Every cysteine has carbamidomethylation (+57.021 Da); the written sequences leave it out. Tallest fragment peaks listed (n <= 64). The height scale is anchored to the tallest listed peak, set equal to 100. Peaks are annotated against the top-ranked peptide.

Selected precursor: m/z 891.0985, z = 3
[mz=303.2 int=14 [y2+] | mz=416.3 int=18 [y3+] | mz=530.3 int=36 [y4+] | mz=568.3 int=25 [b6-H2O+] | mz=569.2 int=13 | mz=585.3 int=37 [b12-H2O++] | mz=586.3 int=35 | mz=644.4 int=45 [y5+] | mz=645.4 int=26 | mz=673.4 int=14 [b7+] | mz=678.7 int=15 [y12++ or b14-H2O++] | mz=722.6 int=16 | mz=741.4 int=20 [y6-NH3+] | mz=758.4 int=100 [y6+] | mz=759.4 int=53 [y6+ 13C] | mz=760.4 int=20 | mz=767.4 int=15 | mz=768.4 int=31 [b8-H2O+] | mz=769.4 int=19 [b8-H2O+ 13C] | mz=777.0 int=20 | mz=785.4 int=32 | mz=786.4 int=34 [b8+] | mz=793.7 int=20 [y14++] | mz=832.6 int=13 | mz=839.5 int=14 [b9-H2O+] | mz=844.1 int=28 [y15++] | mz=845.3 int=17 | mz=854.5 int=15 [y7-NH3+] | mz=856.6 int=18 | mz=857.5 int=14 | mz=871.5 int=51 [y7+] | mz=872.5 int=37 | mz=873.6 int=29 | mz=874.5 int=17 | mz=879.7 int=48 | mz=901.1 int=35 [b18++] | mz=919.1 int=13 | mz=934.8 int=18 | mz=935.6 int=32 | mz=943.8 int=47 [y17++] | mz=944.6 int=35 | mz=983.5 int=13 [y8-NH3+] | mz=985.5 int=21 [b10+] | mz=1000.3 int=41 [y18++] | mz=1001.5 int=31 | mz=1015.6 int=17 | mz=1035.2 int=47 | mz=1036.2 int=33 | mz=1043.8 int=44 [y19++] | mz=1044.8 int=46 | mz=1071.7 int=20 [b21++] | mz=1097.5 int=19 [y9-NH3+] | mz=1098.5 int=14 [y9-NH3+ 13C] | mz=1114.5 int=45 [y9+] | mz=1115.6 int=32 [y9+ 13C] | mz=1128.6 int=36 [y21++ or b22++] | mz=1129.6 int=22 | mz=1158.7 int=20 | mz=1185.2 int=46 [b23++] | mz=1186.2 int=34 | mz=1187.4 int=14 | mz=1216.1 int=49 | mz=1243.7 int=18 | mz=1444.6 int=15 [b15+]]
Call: N(+0.98)ANDGISIAQTTEGALNEINNNLQR
Estimated probability: 65%
Not ruled out: NAN(+0.98)DGISIAQTTEGALNEINNNLQR (30%)

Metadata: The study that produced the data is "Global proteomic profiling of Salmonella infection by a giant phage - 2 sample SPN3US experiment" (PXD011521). Protease for the digest: trypsin. Recorded on LTQ Orbitrap Velos. Low-resolution MS/MS; allow 0.5 m/z on fragment masses.